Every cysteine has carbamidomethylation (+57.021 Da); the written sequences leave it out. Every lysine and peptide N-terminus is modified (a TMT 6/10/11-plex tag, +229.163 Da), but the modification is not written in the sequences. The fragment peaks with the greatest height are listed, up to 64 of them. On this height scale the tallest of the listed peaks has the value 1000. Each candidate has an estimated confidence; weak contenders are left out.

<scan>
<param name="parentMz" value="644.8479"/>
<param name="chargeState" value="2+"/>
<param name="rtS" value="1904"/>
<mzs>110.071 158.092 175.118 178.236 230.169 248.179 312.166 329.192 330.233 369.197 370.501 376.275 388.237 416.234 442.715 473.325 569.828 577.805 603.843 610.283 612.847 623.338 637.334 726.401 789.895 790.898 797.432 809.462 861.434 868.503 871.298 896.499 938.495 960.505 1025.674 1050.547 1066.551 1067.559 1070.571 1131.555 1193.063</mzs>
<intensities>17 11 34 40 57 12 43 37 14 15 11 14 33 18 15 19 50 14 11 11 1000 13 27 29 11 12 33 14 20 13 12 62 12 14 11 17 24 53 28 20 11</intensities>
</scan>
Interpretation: GEM(+15.99)GLGAVPGR
ID confidence: highly likely, 90%
Competing matches: none found
PTMs: oxidation on M3; Chemical formula: C51[13C]4H94N15[15N]O17S; Theoretical neutral mass: 1287.6808 Da; Share of listed intensity explained: 74%; Cleavages seen: 4 of 10; Neutral mass: 1287.681 Da; Order taken from the database: G1-E2, M3-A7, P9-G10
Ions assigned: 158.09 is y1-NH3, 175.12 is y1, 230.17 is cleaved tag, 312.17 is y3-NH3, 329.19 is y3, 388.24 is a2, 416.23 is b2, 612.85 is parent-CH4SO++, 726.40 is b6-CH4SO, 797.43 is b7-CH4SO, 809.46 is y9-CH4SO, 861.43 is b7, 896.50 is b8-CH4SO, 960.51 is b8

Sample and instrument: The sample comes from Felis catus. Recorded for this sample: material: kidney cortex. Protease used: trypsin. Tandem mass spectra were obtained on Orbitrap Fusion Lumos.